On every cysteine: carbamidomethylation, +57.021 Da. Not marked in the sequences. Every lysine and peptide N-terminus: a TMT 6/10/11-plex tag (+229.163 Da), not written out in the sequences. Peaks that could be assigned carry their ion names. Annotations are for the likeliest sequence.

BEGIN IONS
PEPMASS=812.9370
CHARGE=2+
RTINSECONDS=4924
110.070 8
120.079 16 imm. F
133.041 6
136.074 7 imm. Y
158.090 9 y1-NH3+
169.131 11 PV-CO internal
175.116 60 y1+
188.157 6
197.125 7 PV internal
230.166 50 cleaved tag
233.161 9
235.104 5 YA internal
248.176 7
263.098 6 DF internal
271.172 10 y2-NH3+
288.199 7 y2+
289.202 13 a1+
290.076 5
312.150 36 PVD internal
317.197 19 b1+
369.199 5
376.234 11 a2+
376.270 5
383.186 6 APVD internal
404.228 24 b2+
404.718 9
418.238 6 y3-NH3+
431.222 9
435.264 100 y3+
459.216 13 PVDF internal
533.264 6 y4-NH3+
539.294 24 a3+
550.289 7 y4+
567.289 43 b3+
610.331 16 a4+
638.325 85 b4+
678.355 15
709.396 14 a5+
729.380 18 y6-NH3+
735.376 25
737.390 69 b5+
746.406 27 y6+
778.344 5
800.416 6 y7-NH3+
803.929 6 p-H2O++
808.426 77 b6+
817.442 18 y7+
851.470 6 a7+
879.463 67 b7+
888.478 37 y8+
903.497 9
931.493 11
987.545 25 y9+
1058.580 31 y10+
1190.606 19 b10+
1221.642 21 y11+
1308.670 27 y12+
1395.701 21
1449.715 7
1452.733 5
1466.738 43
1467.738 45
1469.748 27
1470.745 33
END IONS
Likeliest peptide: SSYAVAAPVDFLR
Confidence: 99%
Mods: only the fixed ones | Precursor error: -14.1 ppm | Explained intensity: 77% | Source protein: Membrane-associated phosphatidylinositol transfer protein 1 (Pitpnm1, O35954) | Residues: 1189-1201 | Organism: Mus musculus | Measured neutral mass: 1623.859 Da

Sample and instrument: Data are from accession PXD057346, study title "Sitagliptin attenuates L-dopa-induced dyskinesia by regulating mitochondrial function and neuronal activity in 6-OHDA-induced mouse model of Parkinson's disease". Source species: Mus musculus. Proteins were digested with trypsin. Data were collected with HCD fragmentation on Orbitrap Exploris 240.